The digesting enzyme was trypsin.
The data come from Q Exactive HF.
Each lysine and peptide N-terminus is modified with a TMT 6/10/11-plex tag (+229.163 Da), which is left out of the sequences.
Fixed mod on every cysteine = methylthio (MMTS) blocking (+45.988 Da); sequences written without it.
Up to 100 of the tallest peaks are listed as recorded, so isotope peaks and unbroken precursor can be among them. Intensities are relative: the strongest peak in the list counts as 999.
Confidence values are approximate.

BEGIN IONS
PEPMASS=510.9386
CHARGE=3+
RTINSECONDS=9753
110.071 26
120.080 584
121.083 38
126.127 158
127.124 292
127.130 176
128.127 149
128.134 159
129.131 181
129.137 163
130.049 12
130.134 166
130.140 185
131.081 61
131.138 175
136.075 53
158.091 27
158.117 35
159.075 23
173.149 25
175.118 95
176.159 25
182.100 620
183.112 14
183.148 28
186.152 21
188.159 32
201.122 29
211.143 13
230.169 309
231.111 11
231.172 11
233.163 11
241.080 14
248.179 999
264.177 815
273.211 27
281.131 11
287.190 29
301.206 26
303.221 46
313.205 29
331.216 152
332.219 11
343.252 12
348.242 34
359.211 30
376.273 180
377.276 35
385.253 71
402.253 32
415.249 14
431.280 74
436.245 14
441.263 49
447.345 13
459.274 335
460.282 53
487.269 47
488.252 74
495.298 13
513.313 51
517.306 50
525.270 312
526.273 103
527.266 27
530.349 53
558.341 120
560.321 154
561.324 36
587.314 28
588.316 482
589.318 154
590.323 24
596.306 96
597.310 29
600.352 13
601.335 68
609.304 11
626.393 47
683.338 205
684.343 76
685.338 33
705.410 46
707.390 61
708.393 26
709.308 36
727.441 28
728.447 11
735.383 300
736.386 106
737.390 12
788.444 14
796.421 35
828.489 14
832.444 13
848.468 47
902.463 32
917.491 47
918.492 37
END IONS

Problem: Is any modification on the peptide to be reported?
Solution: No, none to report.

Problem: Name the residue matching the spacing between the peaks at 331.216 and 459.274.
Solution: The step is 128.058; glutamine (Q) has residue mass 128.059 and matches it.

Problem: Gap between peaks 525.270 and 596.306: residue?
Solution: A gap of 71.036 fits alanine (A), residue mass 71.037.

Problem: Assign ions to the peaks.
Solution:
imm. F 120.080
imm. F iso1 121.083
reporter ion 126.127
reporter ion 127.124
reporter ion 127.130
reporter ion 128.127
reporter ion 128.134
reporter ion 129.131
reporter ion 129.137
reporter ion 130.134
reporter ion 130.140
int. SA-CO 131.081
reporter ion 131.138
int. SA 159.075
int. LS-H2O 183.112
int. LS 201.122
cleaved tag 230.169
cleaved tag iso1 231.172
a1 303.221
b1 331.216
b1 iso1 332.219
y1 376.273
y1 iso1 377.276
a2 431.280
b2-H2O 441.263
b2 459.274
y2 525.270
y2 iso1 526.273
a3 560.321
a3 iso1 561.324
b3 588.316
b3 iso1 589.318
b3 iso2 590.323
y3 596.306
y3 iso1 597.310
y4 683.338
y4 iso1 684.343
a4 707.390
a4 iso1 708.393
b4 735.383
b4 iso1 736.386
b4 iso2 737.390
y5 796.421
b5 848.468
b6-H2O 917.491
b6-H2O iso1 918.492

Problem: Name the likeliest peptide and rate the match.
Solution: TQEFLSACK
Est. probability: 99%
Competing matches: none in contention

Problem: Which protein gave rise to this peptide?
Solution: Syntaxin-5 (Stx5, Q08851, Rattus norvegicus), residues 61 to 69.